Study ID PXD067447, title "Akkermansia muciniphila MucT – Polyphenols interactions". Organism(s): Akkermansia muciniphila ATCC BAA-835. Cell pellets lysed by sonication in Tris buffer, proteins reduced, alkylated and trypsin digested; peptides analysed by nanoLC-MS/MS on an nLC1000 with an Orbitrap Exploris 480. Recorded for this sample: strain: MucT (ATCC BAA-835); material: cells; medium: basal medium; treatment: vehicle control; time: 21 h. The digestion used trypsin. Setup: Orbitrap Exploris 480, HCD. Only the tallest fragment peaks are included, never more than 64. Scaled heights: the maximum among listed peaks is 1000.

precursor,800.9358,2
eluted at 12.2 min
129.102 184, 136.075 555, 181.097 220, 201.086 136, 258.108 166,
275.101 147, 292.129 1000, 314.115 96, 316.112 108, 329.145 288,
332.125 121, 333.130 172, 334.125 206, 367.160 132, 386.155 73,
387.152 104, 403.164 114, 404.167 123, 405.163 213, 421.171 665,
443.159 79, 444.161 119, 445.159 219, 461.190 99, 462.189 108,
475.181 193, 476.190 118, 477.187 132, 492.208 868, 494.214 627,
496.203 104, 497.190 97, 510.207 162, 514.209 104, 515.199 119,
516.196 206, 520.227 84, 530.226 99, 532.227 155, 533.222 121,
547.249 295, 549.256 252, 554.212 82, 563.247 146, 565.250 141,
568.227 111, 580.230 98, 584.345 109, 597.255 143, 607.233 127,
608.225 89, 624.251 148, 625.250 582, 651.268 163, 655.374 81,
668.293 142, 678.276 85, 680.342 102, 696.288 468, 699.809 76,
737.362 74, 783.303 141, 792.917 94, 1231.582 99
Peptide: KLKAENIVTEDGQR, 60%; or something else, 40%
Fragment annotation:
129.102 184 = none, 136.075 555 = none, 181.097 220 = none, 201.086 136 = none, 258.108 166 = none,
275.101 147 = none, 292.129 1000 = none, 314.115 96 = none, 316.112 108 = none, 329.145 288 = none,
332.125 121 = none, 333.130 172 = none, 334.125 206 = none, 367.160 132 = none, 386.155 73 = none,
387.152 104 = none, 403.164 114 = none, 404.167 123 = none, 405.163 213 = none, 421.171 665 = none,
443.159 79 = none, 444.161 119 = none, 445.159 219 = none, 461.190 99 = none, 462.189 108 = none,
475.181 193 = none, 476.190 118 = none, 477.187 132 = none, 492.208 868 = none, 494.214 627 = none,
496.203 104 = none, 497.190 97 = none, 510.207 162 = none, 514.209 104 = none, 515.199 119 = none,
516.196 206 = none, 520.227 84 = none, 530.226 99 = none, 532.227 155 = none, 533.222 121 = none,
547.249 295 = none, 549.256 252 = none, 554.212 82 = none, 563.247 146 = none, 565.250 141 = none,
568.227 111 = none, 580.230 98 = none, 584.345 109 = none, 597.255 143 = none, 607.233 127 = none,
608.225 89 = none, 624.251 148 = none, 625.250 582 = none, 651.268 163 = none, 655.374 81 = none,
668.293 142 = none, 678.276 85 = none, 680.342 102 = y_12(2+), 696.288 468 = none, 699.809 76 = none,
737.362 74 = none, 783.303 141 = none, 792.917 94 = none, 1231.582 99 = y_11